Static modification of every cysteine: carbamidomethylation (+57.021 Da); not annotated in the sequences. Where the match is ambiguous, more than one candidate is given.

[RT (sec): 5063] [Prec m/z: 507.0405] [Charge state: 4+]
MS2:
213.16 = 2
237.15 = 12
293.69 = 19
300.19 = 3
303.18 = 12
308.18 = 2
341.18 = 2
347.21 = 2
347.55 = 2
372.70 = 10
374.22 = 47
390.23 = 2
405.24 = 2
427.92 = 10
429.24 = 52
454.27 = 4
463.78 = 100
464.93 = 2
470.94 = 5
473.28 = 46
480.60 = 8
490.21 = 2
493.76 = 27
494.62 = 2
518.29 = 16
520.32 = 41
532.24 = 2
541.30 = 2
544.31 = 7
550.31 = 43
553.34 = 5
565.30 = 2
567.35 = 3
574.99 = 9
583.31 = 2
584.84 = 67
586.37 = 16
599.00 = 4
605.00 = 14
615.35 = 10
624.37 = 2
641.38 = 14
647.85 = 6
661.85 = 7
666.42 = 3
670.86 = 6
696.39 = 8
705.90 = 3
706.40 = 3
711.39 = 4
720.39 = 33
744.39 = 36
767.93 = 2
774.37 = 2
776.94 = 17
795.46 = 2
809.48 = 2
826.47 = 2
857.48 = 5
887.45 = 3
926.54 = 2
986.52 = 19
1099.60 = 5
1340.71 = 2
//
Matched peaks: 303.18 [y2 +QR] | 374.22 [y3 +A] | 473.28 [y4 +V] | 237.15 [y4^2+] | 586.37 [y5 +I] | 293.69 [y5^2+] | 926.54 [y9] | 463.78 [y9^2+] | 520.32 [y10^2+ +L] | 584.84 [y11^2+ +E] | 641.38 [y12^2+ +L] | 705.90 [y13^2+ +E] | 213.16 [b2 +LV] | 300.19 [b3 +S] | 544.31 [b5 +PF] | 615.35 [b6 +A] | 744.39 [b7 +E] | 857.48 [b8 +L] | 986.52 [b9 +E] | 1099.60 [b10 +L] | 1340.71 [b13 +PSG] | 341.18 [int PSGV] | 454.27 [int PSGVI] | 553.34 [int PSGVIV] | 706.40 [y13^2+ isotope]
Sequence: LVSPFAELELPSGVIVAQR
Confidence in the match: almost certain, 99%
Modified residues: none; Formula: C93H153N23O27; Theoretical neutral mass: 2024.1306 Da; Precursor mass error: +1.1 ppm; Share of listed intensity explained: 60%; Bond coverage: 13 of 18

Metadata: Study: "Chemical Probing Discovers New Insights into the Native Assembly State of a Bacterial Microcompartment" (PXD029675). The sample was taken from Salmonella enterica subsp. enterica serovar Typhimurium str. LT2. Sample conditions: strain: LT2; treatment: DSSO cross-linker. Protein digestion was performed with trypsin. For these measurements the instrument was Orbitrap Fusion Lumos and fragmentation was done by CID.